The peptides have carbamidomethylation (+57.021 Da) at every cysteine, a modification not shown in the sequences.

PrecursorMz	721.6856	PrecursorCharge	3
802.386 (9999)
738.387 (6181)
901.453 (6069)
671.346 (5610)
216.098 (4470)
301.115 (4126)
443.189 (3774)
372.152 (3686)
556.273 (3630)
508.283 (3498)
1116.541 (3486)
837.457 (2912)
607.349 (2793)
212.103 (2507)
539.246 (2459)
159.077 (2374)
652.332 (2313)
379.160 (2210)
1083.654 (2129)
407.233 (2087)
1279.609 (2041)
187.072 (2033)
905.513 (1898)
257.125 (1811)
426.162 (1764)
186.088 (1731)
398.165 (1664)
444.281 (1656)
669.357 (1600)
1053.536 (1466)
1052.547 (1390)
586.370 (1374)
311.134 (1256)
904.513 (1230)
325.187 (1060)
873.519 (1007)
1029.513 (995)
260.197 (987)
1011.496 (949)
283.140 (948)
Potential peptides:
1. DANAALLSQYSQVMYTM(ox)LK | 99%
Theoretical neutral mass: 2162.0388 Da; Backbone bonds with an ion: 15 of 18
Ions assigned:
159.08,a2
186.09,int. AN
187.07,b2
216.10,int. SQ
257.13,int. ANA
260.20,y2
301.12,b3
372.15,b4
379.16,int. SQY
407.23,y3
426.16,b5-NH3
443.19,b5
444.28,y4-CH4SO
508.28,y4
539.25,b6-NH3
556.27,b6
607.35,y5-CH4SO
652.33,b7-NH3
669.36,b7
671.35,y5
738.39,y6-CH4SO
802.39,y6
837.46,y7-CH4SO
901.45,y7
1011.50,y8-H2O
1029.51,y8
1052.55,y9-CH4SO
1116.54,y9
1279.61,y10

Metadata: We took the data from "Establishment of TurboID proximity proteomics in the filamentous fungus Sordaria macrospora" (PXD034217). Species sampled: Sordaria macrospora. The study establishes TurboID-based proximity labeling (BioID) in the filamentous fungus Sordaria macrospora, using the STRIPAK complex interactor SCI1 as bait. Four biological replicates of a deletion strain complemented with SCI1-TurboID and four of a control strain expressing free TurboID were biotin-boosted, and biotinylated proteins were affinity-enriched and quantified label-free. Cleavage enzyme: trypsin. Recorded on Q Exactive HF. Peaks come from MaxQuant's processed lists, in which most multiply charged fragments are given as 1+.